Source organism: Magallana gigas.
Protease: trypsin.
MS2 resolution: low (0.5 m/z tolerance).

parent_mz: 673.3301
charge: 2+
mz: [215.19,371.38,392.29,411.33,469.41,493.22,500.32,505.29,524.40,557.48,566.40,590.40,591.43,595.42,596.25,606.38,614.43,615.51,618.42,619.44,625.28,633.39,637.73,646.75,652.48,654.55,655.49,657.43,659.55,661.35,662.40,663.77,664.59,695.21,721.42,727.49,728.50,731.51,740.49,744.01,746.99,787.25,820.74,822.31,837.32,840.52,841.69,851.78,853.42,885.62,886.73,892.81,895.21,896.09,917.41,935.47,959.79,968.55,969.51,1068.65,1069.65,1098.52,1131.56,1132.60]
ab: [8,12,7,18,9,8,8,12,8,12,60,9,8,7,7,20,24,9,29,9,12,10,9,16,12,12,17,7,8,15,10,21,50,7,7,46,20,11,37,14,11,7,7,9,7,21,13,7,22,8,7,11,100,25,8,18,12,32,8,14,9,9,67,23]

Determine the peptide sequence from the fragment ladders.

The precursor sits at m/z 673.3301 with charge 2+, so the neutral mass is 1344.646 Da.

For the y series, read from the C-terminus and start from water plus a proton (19.018):
y 411.33: +392.31 = a stretch that the mass alone does not identify
y 524.40: +113.07 = L/I
y 625.28: +100.88 = T
y 740.49: +115.21 = D
y 853.42: +112.93 = L/I
y 968.55: +115.13 = D
y 1131.56: +163.01 = Y
The last y ion falls 214.09 short of MH+, which corresponds to a gap, perhaps D + V, or L/I + T

b series from the N-terminal end, starting value H+ (1.007):
b2 215.19: +214.18 = a gap, perhaps D + V, or L/I + T
b4 493.22: +278.03 = a gap, perhaps D + Y, or F + M, or M + M(+15.99)
b5 606.38: +113.16 = L/I
b6 721.42: +115.04 = D
b7 822.31: +100.89 = T
b8 935.47: +113.16 = L/I
b9 1098.52: +163.05 = Y
From the last b ion to the whole peptide (MH+ - H2O): 229.12 = a gap, perhaps D + N, or K/Q + T

Reading, N- to C-terminus: {214.18}YDLDTLY{229.12} (unresolved stretches are given as masses). Leu and Ile weigh the same, so both are written L.

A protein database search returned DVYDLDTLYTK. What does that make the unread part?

214.18: DV, 214.095 by calculation
229.12: TK, 229.143 by calculation
Total: 1344.645 Da calculated, 1344.646 Da from the precursor.

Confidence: almost certain, 99%
Labelled peaks: 215.19 [b2], 411.33 [y3], 493.22 [b4], 524.40 [y4], 566.40 [y9^2+], 606.38 [b5], 625.28 [y5], 664.59 [precursor-18^2+], 721.42 [b6], 740.49 [y6], 822.31 [b7], 853.42 [y7], 917.41 [b8-18], 935.47 [b8], 968.55 [y8], 969.51 [y8 isotope], 1098.52 [b9], 1131.56 [y9], 1132.60 [y9 isotope]